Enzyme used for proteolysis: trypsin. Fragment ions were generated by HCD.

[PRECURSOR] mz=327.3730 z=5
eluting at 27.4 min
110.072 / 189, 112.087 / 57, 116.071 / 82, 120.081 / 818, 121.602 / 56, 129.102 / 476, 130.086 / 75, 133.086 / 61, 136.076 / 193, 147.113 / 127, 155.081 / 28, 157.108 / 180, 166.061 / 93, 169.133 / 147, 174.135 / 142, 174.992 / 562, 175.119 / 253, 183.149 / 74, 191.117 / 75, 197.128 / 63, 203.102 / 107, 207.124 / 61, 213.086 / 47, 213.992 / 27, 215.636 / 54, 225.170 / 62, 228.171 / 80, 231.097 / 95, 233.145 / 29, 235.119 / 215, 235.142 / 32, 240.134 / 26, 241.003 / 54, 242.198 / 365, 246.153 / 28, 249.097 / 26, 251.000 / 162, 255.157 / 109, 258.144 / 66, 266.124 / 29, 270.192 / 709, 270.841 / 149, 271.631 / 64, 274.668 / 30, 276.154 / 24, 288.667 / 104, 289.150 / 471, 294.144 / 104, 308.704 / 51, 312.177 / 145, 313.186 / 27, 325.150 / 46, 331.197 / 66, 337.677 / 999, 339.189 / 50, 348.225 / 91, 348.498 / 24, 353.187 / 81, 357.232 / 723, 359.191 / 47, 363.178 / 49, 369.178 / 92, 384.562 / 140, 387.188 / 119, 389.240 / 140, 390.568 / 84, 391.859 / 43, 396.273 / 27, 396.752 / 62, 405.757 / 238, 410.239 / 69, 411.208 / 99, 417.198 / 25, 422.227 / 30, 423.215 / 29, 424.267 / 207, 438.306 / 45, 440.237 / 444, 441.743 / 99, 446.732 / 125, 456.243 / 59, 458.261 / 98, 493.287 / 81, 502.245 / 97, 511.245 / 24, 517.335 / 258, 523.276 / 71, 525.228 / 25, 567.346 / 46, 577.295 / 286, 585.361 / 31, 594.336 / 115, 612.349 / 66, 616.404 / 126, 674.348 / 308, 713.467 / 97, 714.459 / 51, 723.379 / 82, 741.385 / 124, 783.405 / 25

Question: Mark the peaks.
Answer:
* 175.119 = y1
* 312.177 = y2
* 440.237 = y3
* 577.295 = y4
* 289.150 = y4²⁺
* 674.348 = y5
* 337.677 = y5²⁺
* 411.208 = y6²⁺
* 446.732 = y7²⁺
* 270.192 = b2
* 424.267 = b4
* 612.349 = b6
* 741.385 = b7
* 157.108 = y1-H2O
* 422.227 = y3-H2O
* 502.245 = y8-H2O²⁺
* 493.287 = b5-H2O
* 594.336 = b6-H2O
* 723.379 = b7-H2O
* 242.198 = a2
* 396.273 = a4
* 155.081 = int PG
* 203.102 = int TE-CO
* 207.124 = int PH-CO
* 213.086 = int TE-H2O
* 231.097 = int TE
* 235.119 = int PH
* 266.124 = int HQ
* 363.178 = int PHQ
* 110.072 = imm H
* 112.087 = imm R-NH3
* 120.081 = imm F

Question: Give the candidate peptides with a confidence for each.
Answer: RIPGSTEAFPHQHR (99%)

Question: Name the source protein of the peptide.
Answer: Paired amphipathic helix protein Sin3a (SIN3A, Q96ST3), residues 19 to 32.